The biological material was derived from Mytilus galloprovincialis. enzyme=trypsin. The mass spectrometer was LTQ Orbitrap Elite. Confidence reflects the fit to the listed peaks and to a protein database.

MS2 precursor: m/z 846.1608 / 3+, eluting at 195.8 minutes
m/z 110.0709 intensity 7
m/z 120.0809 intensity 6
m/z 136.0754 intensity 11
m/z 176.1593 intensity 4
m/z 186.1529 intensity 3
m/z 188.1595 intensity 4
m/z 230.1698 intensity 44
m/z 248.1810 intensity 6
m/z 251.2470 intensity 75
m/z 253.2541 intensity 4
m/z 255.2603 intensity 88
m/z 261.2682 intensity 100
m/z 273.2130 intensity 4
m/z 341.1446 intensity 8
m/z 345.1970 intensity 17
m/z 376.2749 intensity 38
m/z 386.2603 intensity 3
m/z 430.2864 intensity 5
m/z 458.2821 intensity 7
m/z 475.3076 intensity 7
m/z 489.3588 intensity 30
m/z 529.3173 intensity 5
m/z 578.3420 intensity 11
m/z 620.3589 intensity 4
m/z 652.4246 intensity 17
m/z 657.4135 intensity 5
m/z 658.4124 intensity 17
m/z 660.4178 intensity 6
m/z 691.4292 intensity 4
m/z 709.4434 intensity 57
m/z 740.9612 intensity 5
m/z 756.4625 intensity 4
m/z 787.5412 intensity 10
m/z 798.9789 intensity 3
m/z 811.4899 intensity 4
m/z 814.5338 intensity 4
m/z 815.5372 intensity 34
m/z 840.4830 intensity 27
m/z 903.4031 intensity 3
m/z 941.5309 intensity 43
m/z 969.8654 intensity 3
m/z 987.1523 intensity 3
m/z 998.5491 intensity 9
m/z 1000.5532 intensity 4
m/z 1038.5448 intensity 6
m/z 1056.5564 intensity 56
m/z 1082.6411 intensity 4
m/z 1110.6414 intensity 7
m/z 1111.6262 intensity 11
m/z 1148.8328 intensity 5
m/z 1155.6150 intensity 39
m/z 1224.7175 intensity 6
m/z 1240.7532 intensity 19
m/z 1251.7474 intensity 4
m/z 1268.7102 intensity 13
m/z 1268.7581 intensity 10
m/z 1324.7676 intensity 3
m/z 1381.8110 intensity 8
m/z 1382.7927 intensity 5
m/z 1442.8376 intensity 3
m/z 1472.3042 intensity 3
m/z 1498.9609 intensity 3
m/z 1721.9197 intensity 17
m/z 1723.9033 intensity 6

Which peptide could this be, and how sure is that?
[TMT6plex]-DLK[TMT6plex]PENLLVDTMGYLK[TMT6plex]
Certainty: confident

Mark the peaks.
y1	376.2749
y2	489.3588
y3	652.4246
y4	709.4434
y5	840.4830
y6	941.5309
y7	1056.5564
y9	1268.7102
y13	1721.9197
b1	345.1970
b2	458.2821
b3	815.5372
b6++	578.3420
b7	1268.7581
b8++	691.4292
b9++	740.9612
y7-H2O	1038.5448
a2	430.2864
a3	787.5412
int. PEN	341.1446
imm(Y)	136.0754
whole tag	230.1698

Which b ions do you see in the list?
b1, b2, b3, b6, b7, b8 and b9.

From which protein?
cAMP-dependent protein kinase (MGAL_10B009927, A0A8B6GI48), residues 231 to 246.

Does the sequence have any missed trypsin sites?
None present.